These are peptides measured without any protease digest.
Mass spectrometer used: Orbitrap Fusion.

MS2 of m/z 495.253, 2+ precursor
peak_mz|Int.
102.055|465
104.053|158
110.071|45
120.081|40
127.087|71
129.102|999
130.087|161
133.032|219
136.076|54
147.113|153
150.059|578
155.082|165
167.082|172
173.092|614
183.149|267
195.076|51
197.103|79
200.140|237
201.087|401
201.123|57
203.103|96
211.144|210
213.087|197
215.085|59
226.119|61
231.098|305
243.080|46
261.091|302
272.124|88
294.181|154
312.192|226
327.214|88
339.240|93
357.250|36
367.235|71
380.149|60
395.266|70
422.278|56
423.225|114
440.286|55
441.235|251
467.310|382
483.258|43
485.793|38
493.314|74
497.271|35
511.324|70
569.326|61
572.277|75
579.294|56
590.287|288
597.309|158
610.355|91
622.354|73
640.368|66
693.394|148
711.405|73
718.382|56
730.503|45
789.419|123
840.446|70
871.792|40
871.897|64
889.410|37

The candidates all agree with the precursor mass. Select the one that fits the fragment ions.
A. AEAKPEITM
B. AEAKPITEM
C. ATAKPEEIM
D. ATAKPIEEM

Chosen: B (AEAKPITEM). b and y ion matches: 8 for A, 11 for B, 3 for C and 4 for D.

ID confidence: 99%
Identified fragments:
150.059,y1
380.149,y3
590.287,y5
718.382,y6
789.419,y7
201.087,b2
272.124,b3
497.271,b5
610.355,b6
711.405,b7
840.446,b8
261.091,y2-18
572.277,y5-18
693.394,b7-18
173.092,a2
294.181,int PIT-18
312.192,int PIT
339.240,int KPI
440.286,int KPIT
441.235,int PITE
102.055,imm E
104.053,imm M